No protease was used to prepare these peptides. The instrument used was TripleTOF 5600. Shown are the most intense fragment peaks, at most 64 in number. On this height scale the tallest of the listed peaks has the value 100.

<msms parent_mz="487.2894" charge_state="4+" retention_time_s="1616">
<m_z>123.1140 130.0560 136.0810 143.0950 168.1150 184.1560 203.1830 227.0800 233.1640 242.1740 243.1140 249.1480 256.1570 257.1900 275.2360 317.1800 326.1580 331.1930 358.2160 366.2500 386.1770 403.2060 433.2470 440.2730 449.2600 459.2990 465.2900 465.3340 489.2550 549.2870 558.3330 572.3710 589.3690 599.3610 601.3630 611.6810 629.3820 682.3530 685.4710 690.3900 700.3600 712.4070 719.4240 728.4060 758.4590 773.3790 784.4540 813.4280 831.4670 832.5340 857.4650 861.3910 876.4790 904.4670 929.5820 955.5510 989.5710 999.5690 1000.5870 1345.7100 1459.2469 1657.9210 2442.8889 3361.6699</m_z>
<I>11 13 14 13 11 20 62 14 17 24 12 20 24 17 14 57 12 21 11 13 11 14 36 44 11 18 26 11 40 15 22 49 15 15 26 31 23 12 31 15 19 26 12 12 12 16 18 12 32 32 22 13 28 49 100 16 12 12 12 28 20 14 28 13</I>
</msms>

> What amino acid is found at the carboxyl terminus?
Lysine, written K.

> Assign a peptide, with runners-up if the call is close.
- IYRPVTTWPFIIKSPK	fairly confident

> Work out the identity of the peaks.
y3 (331.1930), y4 (459.2990), y8 2+ (465.2900), b9-NH3 2+ (549.2870), y9 2+ (558.3330), y5 (572.3710), y15 3+ (611.6810), b5 (629.3820), internal PVTTWP (682.3530), y6 (685.4710), b6-H2O (712.4070), b7 (831.4670), y7 (832.5340), y8 (929.5820)

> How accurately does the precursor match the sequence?
m/z calculated: 487.2870. Resulting error: +4.9 ppm.

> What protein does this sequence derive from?
DBH-like monooxygenase protein 1 (MOXD1, Q6UVY6), residues 498 to 513.